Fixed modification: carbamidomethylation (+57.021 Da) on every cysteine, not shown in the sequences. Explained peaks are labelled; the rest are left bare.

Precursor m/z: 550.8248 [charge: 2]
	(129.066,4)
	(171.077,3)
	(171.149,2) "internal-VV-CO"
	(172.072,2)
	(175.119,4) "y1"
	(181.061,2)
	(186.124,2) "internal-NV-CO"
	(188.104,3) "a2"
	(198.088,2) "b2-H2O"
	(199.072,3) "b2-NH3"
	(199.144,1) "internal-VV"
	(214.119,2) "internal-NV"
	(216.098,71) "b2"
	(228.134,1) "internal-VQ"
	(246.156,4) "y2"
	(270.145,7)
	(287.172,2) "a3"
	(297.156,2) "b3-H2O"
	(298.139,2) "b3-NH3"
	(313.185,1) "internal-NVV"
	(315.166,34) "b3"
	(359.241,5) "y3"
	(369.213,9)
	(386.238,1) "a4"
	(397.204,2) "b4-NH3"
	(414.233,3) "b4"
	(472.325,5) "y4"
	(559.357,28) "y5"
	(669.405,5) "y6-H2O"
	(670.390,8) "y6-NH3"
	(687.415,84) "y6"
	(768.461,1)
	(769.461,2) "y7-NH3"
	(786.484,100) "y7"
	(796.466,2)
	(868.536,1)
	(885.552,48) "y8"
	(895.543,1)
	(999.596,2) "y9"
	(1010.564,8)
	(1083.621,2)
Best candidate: TNVVQSLLAR (confidence 99%)
PTMs: none
Molecular formula: C47H85N15O15
Calculated monoisotopic mass: 1099.6350 Da
Mass error: +0.1 ppm
Neutral mass: 1099.635 Da

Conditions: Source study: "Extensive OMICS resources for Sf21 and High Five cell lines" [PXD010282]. Organisms in this study: Spodoptera frugiperda and Trichoplusia ni. Digest: trypsin. Fragment m/z values are singly charged equivalents where a charge could be assigned, and as recorded otherwise.